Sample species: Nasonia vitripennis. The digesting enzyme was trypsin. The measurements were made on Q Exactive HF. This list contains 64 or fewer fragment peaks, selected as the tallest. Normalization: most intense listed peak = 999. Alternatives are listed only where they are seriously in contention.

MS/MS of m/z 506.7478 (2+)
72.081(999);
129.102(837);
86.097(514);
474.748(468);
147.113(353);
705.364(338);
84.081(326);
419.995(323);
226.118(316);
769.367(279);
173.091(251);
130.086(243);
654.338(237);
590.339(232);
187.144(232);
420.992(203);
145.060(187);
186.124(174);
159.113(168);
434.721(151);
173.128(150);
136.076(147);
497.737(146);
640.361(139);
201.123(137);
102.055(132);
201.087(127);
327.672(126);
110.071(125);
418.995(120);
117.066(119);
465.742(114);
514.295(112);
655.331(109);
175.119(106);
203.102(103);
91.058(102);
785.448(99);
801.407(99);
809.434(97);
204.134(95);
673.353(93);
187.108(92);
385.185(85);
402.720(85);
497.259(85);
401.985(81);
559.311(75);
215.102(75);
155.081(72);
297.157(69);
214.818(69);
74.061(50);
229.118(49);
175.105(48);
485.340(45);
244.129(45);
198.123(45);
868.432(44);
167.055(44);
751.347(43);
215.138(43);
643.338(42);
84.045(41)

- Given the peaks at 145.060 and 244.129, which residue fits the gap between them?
  The peaks are 99.069 apart, matching valine (V) with residue mass 99.068.

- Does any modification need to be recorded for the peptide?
  Yes, the peptide bears oxidation on M6.

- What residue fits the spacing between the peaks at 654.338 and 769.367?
  Peak-to-peak difference 115.029; matches aspartate (D), residue mass 115.027.

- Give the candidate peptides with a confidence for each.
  {"GSVDGM[+15.9949]RFK": 0.99}

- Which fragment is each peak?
  147.113 y(1) +K, 654.338 y(5), 327.672 y(5)++, 769.367 y(6) +D, 385.185 y(6)++, 868.432 y(7) +V, 434.721 y(7)++, 145.060 b(2) +GS, 244.129 b(3) +V, 129.102 y(1)-H2O, 130.086 y(1)-NH3, 590.339 y(5)-CH4SO, 705.364 y(6)-CH4SO, 751.347 y(6)-H2O, 402.720 y(7)-CH4SO++, 226.118 b(3)-H2O, 117.066 a(2), 474.748 prec-CH4SO++, 497.737 prec-H2O++, 72.081 imm V, 84.081 imm K-NH3

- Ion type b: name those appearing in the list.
  b2 and b3.

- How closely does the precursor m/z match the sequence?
  Calculation gives m/z 506.7477, hence an error of +0.3 ppm.

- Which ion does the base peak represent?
  At m/z 72.081: imm V, corresponding to the immonium ion of valine.